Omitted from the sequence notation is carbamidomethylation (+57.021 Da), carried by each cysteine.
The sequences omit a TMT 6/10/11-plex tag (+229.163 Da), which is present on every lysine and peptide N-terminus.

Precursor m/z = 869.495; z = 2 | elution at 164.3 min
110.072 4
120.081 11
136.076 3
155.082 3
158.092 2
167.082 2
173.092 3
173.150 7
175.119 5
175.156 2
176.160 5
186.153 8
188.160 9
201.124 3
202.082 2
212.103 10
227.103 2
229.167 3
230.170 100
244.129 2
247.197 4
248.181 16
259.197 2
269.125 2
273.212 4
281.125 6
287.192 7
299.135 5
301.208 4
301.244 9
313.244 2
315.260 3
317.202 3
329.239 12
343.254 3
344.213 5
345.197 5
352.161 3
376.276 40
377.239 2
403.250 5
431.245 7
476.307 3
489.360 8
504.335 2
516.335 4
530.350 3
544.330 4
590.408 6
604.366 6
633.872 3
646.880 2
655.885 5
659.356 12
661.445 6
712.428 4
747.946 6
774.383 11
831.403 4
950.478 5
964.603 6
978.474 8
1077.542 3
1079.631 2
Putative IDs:
#1 GGSLDDGFVATIK (99%)
Modifications: only the fixed ones
Explained intensity: 57%
Backbone bonds with an ion: 12 of 12
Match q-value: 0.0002
Precursor neutral mass: 1736.975 Da
Residues the ladder does not order: none
What each peak is: 120.081 immonium F; 230.170 tag ion; 259.197 a1; 287.192 b1; 344.213 b2; 376.276 y1; 403.250 a3; 431.245 b3; 489.360 y2; 516.335 a4; 544.330 b4; 590.408 y3; 659.356 b5; 661.445 y4; 774.383 b6; 831.403 b7; 950.478 a8; 964.603 y7; 978.474 b8; 1077.542 b9; 1079.631 y8

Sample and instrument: The sample under study is from Emiliania huxleyi. Digestion enzyme: trypsin. How were the spectra acquired? On Q Exactive HF, using HCD.